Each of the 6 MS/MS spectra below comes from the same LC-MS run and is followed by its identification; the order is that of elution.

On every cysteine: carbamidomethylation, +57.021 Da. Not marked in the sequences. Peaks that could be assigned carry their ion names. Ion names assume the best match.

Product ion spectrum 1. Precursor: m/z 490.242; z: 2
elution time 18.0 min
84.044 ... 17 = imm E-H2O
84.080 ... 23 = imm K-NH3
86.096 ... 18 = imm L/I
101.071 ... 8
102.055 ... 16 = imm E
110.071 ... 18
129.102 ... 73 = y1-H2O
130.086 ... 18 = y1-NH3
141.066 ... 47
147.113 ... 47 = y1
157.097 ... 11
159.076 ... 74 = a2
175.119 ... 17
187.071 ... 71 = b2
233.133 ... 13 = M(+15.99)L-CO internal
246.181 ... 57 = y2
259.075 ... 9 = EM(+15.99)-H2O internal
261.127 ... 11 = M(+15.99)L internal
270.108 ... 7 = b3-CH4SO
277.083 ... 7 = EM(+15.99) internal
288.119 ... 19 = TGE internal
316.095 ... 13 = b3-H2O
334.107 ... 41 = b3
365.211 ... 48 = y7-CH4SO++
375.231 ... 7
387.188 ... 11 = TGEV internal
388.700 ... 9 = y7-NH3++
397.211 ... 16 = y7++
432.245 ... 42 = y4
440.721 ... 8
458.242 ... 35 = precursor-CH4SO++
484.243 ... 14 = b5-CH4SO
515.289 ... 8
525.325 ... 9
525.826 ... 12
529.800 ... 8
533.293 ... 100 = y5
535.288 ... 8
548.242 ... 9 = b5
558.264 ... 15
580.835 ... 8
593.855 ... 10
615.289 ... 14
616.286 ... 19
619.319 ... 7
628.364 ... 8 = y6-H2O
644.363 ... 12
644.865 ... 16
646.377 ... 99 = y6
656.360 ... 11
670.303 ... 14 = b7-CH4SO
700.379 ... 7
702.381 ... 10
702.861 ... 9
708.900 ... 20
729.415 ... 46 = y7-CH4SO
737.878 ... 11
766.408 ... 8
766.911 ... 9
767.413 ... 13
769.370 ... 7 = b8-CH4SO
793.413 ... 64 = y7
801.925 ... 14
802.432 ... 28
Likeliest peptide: GEM(+15.99)LTGEVK [0.99]

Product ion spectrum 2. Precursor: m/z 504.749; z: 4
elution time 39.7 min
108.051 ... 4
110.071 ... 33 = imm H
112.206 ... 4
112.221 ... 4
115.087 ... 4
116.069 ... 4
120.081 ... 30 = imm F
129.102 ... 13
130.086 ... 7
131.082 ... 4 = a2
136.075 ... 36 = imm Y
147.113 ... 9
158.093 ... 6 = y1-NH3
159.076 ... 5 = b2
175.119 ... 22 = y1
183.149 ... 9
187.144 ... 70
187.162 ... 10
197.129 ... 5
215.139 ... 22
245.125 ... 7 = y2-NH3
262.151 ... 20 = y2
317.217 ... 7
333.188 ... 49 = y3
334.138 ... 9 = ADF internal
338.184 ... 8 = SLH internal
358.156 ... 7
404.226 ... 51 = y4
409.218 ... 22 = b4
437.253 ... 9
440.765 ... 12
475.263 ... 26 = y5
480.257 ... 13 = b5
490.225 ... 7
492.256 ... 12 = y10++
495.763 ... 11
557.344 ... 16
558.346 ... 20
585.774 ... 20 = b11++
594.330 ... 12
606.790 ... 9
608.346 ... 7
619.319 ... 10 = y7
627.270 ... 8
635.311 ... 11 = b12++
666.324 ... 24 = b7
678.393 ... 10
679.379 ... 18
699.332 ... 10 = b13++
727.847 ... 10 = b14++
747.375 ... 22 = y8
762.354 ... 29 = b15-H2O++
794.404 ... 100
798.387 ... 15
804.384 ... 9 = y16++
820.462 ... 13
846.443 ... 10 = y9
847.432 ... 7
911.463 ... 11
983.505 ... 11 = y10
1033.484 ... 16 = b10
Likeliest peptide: ASLHAADFGYHVQGSAAASR [0.99]

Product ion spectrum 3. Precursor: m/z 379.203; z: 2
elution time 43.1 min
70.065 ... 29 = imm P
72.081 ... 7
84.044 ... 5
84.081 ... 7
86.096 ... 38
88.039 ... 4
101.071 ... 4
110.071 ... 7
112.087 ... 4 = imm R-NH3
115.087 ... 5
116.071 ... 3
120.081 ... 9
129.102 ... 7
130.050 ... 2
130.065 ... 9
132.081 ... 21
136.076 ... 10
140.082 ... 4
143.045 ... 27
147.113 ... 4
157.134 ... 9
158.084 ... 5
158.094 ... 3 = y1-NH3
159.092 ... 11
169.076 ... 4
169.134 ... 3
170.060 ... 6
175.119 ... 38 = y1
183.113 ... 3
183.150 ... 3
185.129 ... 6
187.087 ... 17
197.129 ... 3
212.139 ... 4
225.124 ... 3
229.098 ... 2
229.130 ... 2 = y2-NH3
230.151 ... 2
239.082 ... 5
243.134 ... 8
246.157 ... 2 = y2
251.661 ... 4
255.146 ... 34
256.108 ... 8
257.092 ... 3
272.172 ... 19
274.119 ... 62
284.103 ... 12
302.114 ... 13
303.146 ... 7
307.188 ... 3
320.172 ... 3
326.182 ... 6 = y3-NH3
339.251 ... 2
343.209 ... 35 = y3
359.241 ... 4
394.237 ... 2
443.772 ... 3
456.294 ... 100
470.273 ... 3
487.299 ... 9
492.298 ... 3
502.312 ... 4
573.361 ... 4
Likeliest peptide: SANAAPAR [0.85] / something unlisted [0.15]

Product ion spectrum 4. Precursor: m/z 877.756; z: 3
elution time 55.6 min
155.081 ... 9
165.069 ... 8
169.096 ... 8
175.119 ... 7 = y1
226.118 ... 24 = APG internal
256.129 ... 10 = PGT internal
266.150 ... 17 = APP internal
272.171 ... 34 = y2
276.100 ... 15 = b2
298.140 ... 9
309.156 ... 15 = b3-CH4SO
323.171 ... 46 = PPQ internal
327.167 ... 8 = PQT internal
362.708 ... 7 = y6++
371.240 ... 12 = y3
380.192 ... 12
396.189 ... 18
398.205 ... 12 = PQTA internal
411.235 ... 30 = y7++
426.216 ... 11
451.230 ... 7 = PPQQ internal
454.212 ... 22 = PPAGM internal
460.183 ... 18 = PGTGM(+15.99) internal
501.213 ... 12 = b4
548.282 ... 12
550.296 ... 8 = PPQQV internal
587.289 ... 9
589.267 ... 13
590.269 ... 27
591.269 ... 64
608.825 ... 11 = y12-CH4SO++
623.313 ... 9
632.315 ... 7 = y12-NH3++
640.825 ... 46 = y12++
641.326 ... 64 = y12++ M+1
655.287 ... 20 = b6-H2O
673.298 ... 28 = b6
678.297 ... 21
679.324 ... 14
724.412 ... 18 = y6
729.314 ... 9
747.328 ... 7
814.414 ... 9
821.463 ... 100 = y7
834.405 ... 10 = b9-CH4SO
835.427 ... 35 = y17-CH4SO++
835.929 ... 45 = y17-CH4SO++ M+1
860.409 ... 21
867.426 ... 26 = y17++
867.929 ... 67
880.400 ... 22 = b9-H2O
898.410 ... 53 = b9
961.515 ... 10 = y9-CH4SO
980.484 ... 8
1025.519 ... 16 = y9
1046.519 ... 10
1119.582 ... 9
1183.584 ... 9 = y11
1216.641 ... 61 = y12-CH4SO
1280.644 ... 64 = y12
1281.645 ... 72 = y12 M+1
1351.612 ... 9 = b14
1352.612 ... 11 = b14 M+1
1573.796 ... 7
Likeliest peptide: M(+15.99)QPQTAPGAPPAGMPGTGM(+15.99)PPQQVPR [0.90]

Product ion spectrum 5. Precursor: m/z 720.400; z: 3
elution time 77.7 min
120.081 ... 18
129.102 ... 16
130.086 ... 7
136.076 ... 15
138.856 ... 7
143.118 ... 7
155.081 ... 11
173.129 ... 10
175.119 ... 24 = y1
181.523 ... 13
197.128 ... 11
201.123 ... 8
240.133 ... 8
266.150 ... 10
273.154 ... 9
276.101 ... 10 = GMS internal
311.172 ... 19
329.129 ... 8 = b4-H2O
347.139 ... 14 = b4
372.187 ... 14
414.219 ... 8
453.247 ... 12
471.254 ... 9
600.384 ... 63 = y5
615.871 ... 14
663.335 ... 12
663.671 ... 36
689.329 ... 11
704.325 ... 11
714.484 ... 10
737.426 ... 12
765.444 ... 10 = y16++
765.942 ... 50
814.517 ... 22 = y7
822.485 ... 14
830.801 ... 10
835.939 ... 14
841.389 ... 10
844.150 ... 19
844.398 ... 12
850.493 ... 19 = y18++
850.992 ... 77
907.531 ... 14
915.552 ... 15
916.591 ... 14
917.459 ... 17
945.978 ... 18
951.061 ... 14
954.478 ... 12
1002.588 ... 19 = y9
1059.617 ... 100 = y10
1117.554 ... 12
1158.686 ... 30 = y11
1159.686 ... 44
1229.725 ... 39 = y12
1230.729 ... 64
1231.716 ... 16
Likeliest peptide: AGMSLGLGSGVAVGSTTLPTVKR [0.99]

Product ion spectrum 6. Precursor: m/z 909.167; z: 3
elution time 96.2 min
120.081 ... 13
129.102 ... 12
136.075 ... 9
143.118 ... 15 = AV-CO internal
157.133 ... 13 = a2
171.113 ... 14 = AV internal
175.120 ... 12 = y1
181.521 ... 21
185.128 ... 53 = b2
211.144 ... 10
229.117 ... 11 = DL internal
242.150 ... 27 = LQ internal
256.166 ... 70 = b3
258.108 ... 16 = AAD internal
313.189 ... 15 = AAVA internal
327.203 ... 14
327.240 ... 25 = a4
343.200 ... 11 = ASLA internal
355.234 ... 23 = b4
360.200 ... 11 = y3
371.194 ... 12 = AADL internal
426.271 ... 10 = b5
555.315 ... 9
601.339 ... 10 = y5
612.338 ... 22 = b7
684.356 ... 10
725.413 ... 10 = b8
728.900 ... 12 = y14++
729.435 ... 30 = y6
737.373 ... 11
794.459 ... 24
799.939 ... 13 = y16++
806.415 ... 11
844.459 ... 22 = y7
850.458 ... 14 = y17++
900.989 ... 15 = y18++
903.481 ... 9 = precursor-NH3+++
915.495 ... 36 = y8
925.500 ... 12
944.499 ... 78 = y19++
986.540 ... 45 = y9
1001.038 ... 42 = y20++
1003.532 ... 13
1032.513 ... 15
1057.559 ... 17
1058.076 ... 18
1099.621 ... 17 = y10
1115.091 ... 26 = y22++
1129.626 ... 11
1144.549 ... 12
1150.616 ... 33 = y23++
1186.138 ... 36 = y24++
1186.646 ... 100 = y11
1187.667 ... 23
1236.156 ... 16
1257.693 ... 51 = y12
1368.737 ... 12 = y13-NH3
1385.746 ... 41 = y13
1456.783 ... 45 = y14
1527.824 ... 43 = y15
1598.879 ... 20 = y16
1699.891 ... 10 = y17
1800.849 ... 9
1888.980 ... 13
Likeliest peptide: LAAVAADLISTTAAAQASLAADKLQGQR [0.99]

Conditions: Species sampled: Toxoplasma gondii ME49. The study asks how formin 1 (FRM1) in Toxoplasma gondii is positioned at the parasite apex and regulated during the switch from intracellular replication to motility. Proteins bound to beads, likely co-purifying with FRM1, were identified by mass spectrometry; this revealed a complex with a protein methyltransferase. Conditions of this sample: strain: ME49; extract: in-gel tryptic digest. Protein cleavage by trypsin. Tandem mass spectra were obtained on Orbitrap Eclipse.